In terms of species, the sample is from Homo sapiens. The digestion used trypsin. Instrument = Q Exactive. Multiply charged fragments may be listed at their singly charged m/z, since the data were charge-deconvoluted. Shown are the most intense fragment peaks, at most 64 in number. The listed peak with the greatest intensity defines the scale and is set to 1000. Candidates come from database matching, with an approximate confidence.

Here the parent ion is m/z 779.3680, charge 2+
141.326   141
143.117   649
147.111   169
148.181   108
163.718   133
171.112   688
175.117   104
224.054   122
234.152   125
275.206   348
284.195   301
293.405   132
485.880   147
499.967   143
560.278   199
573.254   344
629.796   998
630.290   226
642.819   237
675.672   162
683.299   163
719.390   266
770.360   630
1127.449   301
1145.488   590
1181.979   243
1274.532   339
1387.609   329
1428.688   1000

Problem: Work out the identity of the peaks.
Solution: y1 +K (147.111), y2 +K (275.206), y6 (719.390), y7 +C[Glutathione] (1127.449), y8 +F (1274.532), y9 +L (1387.609), b2 +AV (171.112), b3 +L (284.195), a2 (143.117), prec-H2O²⁺ (770.360)

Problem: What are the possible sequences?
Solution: AVLFC[Glutathione]LSEDKK
Confidence in the match: 0.90
Alternatives: none

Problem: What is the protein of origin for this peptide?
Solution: Cofilin-1 (CFL1, P23528), residues 35 to 45.